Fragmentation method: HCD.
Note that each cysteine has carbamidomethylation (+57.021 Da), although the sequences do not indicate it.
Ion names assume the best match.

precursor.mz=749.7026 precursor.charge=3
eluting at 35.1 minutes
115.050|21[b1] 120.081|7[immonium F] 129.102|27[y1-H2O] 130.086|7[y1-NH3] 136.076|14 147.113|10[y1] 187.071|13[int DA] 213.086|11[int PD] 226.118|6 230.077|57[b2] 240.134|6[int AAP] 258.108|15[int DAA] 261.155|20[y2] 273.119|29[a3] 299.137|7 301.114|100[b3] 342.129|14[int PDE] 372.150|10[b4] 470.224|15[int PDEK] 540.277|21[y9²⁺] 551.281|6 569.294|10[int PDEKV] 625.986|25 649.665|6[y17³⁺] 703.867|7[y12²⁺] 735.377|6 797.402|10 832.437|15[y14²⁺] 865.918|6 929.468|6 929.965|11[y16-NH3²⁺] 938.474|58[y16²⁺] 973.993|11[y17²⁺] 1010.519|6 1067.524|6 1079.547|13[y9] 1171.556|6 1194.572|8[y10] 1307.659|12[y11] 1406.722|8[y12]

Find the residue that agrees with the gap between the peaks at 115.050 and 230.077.
A gap of 115.027 fits aspartate (D), residue mass 115.027.

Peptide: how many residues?
20 amino acid residues.

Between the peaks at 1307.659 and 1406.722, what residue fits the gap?
They sit 99.063 apart, and that matches valine (V) (residue mass 99.068).

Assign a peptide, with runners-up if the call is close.
[Carbamyl]-ADAAPDEKVLDSGFREIENK
Estimated confidence: 0.99